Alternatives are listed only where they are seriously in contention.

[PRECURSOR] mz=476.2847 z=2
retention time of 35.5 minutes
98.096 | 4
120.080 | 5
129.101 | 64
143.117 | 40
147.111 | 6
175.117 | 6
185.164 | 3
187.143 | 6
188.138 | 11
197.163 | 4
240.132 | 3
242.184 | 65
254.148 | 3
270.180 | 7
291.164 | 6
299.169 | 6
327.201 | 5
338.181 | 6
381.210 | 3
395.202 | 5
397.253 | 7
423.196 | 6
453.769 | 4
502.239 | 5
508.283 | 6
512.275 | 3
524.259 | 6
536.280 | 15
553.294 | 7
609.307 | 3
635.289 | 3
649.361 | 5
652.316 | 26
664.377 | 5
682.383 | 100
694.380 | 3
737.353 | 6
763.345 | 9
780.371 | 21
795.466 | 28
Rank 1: [Carbamidomethyl]-VIGIDHIK (prob. 85%) / something else (prob. 15%)
Molecular formula: C43H74N12O12
Calculated monoisotopic mass: 950.5549 Da
Share of listed intensity explained: 56%
Bond coverage: 6 of 7
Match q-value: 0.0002
Protein: Protein-L-isoaspartate(D-aspartate) O-methyltransferase (PCMT1, P22061)
Residues: 106-113
Species: Homo sapiens
Order not fixed by the main ion series: H6-I7
Fragment assignments:
682.383 → y6
242.184 → a2
129.101 → a1
795.466 → y7
270.180 → b2
397.253 → y3
147.111 → y1
423.196 → GIDH internal
327.201 → b3
664.377 → y6-H2O
512.275 → y4

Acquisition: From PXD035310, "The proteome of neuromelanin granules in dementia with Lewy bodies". The sample originates from Homo sapiens. Laser microdissected neuromelanin granules or surrounding substantia nigra tissue; formic acid, sonication, DTT/iodoacetamide, trypsin digestion; nano LC C18 105 min gradient on Orbitrap Fusion Lumos, DDA with HCD or PRM; label-free quantification. The protease here was trypsin. The fragmentation method was HCD, and the measurements were made on Orbitrap Fusion Lumos.